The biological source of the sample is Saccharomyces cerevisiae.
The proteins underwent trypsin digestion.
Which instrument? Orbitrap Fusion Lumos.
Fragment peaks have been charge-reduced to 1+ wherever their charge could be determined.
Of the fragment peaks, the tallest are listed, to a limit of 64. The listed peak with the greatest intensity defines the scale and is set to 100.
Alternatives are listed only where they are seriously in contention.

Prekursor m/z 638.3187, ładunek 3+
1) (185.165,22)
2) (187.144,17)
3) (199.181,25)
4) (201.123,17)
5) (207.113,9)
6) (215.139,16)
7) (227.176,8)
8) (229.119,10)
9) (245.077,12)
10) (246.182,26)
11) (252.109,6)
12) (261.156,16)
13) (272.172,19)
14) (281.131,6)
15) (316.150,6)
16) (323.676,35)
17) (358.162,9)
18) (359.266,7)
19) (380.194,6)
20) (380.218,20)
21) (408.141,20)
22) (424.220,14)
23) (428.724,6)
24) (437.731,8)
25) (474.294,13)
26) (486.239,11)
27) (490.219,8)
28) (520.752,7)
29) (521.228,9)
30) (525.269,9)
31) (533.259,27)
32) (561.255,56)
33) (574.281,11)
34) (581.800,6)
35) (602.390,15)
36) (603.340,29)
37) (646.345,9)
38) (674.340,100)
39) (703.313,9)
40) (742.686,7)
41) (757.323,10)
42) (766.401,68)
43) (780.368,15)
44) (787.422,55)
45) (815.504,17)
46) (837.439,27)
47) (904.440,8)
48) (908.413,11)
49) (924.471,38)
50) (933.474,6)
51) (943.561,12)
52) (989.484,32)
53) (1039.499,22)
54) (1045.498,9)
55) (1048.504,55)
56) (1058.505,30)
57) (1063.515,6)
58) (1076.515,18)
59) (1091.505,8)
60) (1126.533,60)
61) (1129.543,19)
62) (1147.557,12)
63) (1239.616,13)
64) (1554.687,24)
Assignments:
- int(LL-CO), 199.181
- int(LS), 201.123
- int(LL), 227.176
- int(DL), 229.119
- int(ED), 245.077
- y2, 246.182
- int(NH), 252.109
- b5++, 281.131
- int(LSD), 316.150
- int(EDL), 358.162
- y3, 359.266
- int(YED), 408.141
- b8-H2O++, 428.724
- b8++, 437.731
- y4, 474.294
- b9-H2O++, 486.239
- int(TNHH), 490.219
- int(YEDL), 521.228
- a5, 533.259
- b5, 561.255
- b11++, 574.281
- y5, 603.340
- a6, 646.345
- b6, 674.340
- y6, 766.401
- b7, 787.422
- y7, 837.439
- y8, 924.471
- b9, 989.484
- y9, 1039.499
- b10-H2O, 1058.505
- b10, 1076.515
- y10, 1126.533
- b11-H2O, 1129.543
- b11, 1147.557
- y11, 1239.616
- b14, 1554.687
Interpretation: ATNHHLLSDSAYEDLVK
ID confidence: confident, 99%
Formula: C83H129N23O29
Theoretical neutral mass: 1911.9327 Da
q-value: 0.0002
Species: Saccharomyces cerevisiae
Neutral mass: 1911.934 Da
Order not shown by the fragments: A1-H5, V16-K17